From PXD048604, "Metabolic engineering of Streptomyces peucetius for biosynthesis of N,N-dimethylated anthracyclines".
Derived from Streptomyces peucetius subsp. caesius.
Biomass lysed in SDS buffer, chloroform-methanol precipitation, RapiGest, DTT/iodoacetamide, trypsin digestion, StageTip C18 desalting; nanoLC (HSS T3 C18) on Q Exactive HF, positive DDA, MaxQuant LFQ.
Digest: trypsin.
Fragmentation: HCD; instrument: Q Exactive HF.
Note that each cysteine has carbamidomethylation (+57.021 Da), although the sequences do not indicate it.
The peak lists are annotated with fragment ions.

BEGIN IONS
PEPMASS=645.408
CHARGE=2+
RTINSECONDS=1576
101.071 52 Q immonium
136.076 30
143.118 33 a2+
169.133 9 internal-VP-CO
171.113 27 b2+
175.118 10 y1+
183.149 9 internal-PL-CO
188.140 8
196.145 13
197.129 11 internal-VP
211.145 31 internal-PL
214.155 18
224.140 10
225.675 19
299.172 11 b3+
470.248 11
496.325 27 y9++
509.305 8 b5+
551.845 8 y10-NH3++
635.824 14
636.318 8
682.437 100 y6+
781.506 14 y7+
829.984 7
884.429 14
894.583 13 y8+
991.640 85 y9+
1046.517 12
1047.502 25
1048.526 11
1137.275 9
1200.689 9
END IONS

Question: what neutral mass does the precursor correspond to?
1288.801 Da, which is the difference m/z − 1.00728 multiplied by 2.

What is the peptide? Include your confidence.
{"GLQPLVPGKKPR": 0.99}

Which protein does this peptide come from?
Pyruvate kinase (pyk, A0ABY6IF33), residues 340 to 351.

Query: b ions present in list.
b2, b3 and b5.

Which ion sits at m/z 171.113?
The peak at m/z 171.113 comes from b2+, that is, the first 2 residues (GL), charge 1+.

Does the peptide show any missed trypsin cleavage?
No cut occurred after K9, so the count is 1.